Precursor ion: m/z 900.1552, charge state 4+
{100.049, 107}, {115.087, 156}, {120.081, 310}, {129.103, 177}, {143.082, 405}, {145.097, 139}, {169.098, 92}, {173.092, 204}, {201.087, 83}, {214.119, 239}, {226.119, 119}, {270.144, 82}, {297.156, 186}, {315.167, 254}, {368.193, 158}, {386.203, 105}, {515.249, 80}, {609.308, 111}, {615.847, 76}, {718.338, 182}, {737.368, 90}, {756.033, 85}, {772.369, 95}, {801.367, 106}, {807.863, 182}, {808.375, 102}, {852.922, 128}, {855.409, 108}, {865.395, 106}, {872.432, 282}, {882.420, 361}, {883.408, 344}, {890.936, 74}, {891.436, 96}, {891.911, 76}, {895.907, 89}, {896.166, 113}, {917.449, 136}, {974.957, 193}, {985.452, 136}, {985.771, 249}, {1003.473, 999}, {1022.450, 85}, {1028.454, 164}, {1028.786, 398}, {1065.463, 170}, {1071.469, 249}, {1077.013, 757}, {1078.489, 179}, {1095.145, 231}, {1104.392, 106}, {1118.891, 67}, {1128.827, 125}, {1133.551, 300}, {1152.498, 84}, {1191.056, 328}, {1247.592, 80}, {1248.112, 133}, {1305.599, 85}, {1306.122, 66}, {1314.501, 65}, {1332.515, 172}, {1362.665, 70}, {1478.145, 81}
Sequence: AAATAEEDDDDLDLFGDETEEDKKAAEEREAAK
Posterior probability: 99%
Close rivals: nothing close
PTMs: none
Calculated monoisotopic mass: 3596.5762 Da
Intensity explained: 67%
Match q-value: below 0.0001
Identified fragments:
{100.049, 107} ?, {115.087, 156} a2+, {120.081, 310} imm. F, {129.103, 177} y1-H2O+, {143.082, 405} b2+, {145.097, 139} y3++, {169.098, 92} ?, {173.092, 204} internal AT, {201.087, 83} internal AE, {214.119, 239} b3+, {226.119, 119} ?, {270.144, 82} ?, {297.156, 186} b4-H2O+, {315.167, 254} b4+, {368.193, 158} y10+++, {386.203, 105} b5+, {515.249, 80} b6+, {609.308, 111} ?, {615.847, 76} y11++, {718.338, 182} y19+++, {737.368, 90} ?, {756.033, 85} y20+++, {772.369, 95} ?, {801.367, 106} ?, {807.863, 182} ?, {808.375, 102} ?, {852.922, 128} y15++, {855.409, 108} ?, {865.395, 106} ?, {872.432, 282} ?, {882.420, 361} ?, {883.408, 344} ?, {890.936, 74} ?, {891.436, 96} ?, {891.911, 76} ?, {895.907, 89} precursor-NH3++++, {896.166, 113} precursor-NH3++++ isotope, {917.449, 136} y16++, {974.957, 193} y17++, {985.452, 136} y26+++, {985.771, 249} ?, {1003.473, 999} y18++, {1022.450, 85} ?, {1028.454, 164} y27+++, {1028.786, 398} y27+++ isotope, {1065.463, 170} ?, {1071.469, 249} y28+++, {1077.013, 757} y19++, {1078.489, 179} ?, {1095.145, 231} y29+++, {1104.392, 106} b11+, {1118.891, 67} ?, {1128.827, 125} y30+++, {1133.551, 300} y20++, {1152.498, 84} y31+++, {1191.056, 328} y21++, {1247.592, 80} y22++, {1248.112, 133} ?, {1305.599, 85} ?, {1306.122, 66} ?, {1314.501, 65} b13-H2O+, {1332.515, 172} b13+, {1362.665, 70} ?, {1478.145, 81} ?

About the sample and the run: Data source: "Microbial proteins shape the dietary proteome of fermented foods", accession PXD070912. The proteins had been digested by trypsin. Recorded with HCD fragmentation (instrument: Orbitrap Exploris 480).